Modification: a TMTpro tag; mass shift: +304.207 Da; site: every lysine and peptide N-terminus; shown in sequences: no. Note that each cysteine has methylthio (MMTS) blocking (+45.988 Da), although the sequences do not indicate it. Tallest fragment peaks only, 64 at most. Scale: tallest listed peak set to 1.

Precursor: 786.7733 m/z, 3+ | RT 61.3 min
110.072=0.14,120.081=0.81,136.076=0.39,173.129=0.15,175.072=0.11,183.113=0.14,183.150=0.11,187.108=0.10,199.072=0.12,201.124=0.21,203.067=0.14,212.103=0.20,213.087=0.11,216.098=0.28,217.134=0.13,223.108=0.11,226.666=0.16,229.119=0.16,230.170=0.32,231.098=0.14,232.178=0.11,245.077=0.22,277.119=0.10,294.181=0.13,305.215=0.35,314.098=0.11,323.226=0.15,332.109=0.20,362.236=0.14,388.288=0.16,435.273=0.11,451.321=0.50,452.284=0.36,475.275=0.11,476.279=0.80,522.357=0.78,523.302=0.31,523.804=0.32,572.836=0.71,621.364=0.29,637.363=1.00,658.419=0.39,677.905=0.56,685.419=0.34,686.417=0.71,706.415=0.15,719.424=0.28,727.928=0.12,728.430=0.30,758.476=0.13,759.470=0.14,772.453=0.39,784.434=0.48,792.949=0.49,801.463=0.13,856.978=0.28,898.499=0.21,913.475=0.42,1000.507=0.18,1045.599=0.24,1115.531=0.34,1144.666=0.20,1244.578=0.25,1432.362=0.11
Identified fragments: b8(2+) = 572.836; b10(2+) = 677.905; b12(2+) = 792.949; b12-NH3(2+) = 784.434; tag ion = 305.215; b7(2+) 13C = 523.804; b7(2+) = 523.302; b11(2+) = 728.430; b9(2+) = 621.364; b11-H2O(2+) = 719.424; b13(2+) = 856.978; b7 = 1045.599; b14-H2O(2+) = 898.499; b8 = 1144.666
Peptide: VALRGEDVPLTEQTVSQVL
Match confidence: 80%
Could also be: something else, probability 20%

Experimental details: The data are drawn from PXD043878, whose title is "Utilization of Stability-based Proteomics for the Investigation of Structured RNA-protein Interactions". organism=Homo sapiens. Experimental condition: strain: LNCaP; material: nuclear lysate. Digested with trypsin. Acquisition details: instrument Orbitrap Exploris 480, fragmentation HCD.